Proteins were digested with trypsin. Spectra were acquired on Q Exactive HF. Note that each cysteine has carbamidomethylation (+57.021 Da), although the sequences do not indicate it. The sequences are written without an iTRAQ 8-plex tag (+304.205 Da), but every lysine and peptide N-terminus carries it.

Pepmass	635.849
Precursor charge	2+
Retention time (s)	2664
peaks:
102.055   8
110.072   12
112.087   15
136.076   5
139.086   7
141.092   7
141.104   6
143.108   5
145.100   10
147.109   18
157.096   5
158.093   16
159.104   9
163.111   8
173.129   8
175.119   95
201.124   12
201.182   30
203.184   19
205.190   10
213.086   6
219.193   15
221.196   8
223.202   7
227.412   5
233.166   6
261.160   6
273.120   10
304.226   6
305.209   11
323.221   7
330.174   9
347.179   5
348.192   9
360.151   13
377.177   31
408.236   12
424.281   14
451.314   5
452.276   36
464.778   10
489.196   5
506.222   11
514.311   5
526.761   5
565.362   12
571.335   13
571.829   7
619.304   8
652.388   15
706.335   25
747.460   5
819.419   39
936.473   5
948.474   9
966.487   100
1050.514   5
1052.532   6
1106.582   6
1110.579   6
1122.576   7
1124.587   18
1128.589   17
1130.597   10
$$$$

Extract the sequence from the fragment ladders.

Precursor: m/z 635.849; charge: 2+; neutral mass: 1269.683 Da.

y series (read from the C-terminus; start 19.018, water plus a proton):
y1 175.119: +156.101 = R
y3 377.177: +202.058 = maybe A + M, or D + S; order not shown
y4 506.222: +129.045 = E
y5 619.304: +113.082 = L/I
y6 706.335: +87.031 = S
y7 819.419: +113.084 = L/I
MH+ exceeds the last y ion by 451.27, corresponding to F with the terminal +304.21

b-ion ladder, read starting at the N-terminus, from a single proton (1.007):
b1 452.276: +451.269 = F with the terminal +304.21
b2 565.362: +113.086 = L/I
b3 652.388: +87.026 = S

Combined: FLSLE<202.058>R. These steps give only the mass of each gap. I and L are not distinguished.

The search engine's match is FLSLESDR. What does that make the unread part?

The gap of 202.058 is SD, calculated 202.059.
Calculated mass 1269.687 Da; observed 1269.683 Da.

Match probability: 99%
Fragment annotation:
| m/z | ion |
|---|---|
| 175.12 | y1 |
| 819.42 | y7 |
| 452.28 | b1 |
| 377.18 | y3 |
| 706.34 | y6 |
| 158.09 | y1-NH3 |
| 652.39 | b3 |
| 112.09 | immonium R-NH3 |
| 424.28 | a1 |
| 360.15 | y3-NH3 |
| 565.36 | b2 |
| 506.22 | y4 |
| 273.12 | y2-NH3 |
| 619.30 | y5 |
| 102.06 | immonium E |
| 489.20 | y4-NH3 |
| 747.46 | b4-H2O |